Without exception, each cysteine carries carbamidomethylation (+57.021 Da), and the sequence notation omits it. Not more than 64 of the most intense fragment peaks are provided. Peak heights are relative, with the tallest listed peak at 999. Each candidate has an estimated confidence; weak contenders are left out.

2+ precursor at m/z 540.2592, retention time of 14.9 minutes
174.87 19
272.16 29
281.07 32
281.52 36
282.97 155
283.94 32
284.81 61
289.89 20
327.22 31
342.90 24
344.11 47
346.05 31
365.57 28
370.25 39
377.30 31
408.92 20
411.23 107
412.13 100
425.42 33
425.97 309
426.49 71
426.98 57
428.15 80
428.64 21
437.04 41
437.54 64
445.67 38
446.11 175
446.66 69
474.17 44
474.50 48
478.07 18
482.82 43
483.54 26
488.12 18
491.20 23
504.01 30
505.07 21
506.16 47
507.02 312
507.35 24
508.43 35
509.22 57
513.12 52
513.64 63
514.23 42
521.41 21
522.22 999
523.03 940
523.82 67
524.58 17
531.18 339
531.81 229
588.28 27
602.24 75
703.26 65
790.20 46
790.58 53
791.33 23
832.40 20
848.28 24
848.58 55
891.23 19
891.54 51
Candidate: STTSTQQNGR
Reliability: very high
Elemental formula: C40H70N16O19; Theoretical neutral mass: 1078.5003 Da; Residues whose order the peaks leave open: S1-T2, T5-Q6, Q7-N8, G9-R10
Ions assigned:
| m/z | ion |
|---|---|
| 272.16 | b3-H2O |
| 377.30 | b4 |
| 446.11 | y8++ |
| 474.50 | y4 |
| 531.18 | precursor-H2O++ |
| 588.28 | b6-H2O |
| 790.58 | y7 |
| 848.58 | b8 |
| 891.54 | y8 |

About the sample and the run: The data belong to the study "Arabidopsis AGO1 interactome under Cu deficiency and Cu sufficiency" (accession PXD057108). The sample was sourced from Arabidopsis thaliana. Seedlings grown 12 days on Cu-sufficient or Cu-deficient plates; TST-AGO1 complexes purified on Strep-Tactin XT; short SDS-PAGE, in-gel trypsin digestion, C18 desalting; nanoLC C18 60 min gradient, Orbitrap Fusion positive DDA Top50 with CID ion-trap MS/MS. Cleaved with trypsin. Instrument = Orbitrap Fusion; fragmentation = CID. Fragment m/z values are accurate only to about 0.5.